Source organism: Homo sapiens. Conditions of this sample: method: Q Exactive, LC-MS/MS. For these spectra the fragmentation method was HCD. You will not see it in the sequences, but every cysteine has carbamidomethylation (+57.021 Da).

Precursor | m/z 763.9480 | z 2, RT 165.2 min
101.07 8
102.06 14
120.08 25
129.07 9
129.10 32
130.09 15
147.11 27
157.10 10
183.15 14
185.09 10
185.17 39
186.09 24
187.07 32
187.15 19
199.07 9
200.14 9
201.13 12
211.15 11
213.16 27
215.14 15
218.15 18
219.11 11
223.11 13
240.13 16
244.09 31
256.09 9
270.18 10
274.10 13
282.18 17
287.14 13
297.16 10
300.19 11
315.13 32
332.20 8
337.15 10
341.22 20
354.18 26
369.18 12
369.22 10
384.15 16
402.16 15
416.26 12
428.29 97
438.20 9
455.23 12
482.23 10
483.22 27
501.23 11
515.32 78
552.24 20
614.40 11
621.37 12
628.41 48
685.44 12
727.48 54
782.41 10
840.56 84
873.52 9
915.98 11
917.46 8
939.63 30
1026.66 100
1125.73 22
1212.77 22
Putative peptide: AGGESVSVLVLSPLAK (prob. 0.99)
Mods: none
Chemical formula: C68H119N17O22
Monoisotopic mass: 1525.8716 Da
Precursor error: +6.5 ppm
Bond coverage: 13 of 15
Protein's organism: Homo sapiens
Peak identities: 147.11 is y1; 218.15 is y2; 428.29 is y4; 515.32 is y5; 628.41 is y6; 727.48 is y7; 840.56 is y8; 939.63 is y9; 1026.66 is y10; 1125.73 is y11; 1212.77 is y12; 129.07 is b2; 186.09 is b3; 315.13 is b4; 402.16 is b5; 501.23 is b6; 129.10 is y1-H2O; 130.09 is y1-NH3; 200.14 is y2-H2O; 201.13 is y2-NH3; 384.15 is b5-H2O; 483.22 is b6-H2O; 782.41 is b9-H2O; 101.07 is a2; 287.14 is a4; 157.10 is int. SP-CO; 183.15 is int. PL-CO; 185.09 is int. SP; 185.17 is int. VL-CO; 187.07 is int. GE; 211.15 is int. PL; 213.16 is int. VL; 244.09 is int. GGE; 256.09 is int. GES-H2O; 274.10 is int. GES; 282.18 is int. PLA; 300.19 is int. SVL; 369.22 is int. SPLA; 102.06 is immonium E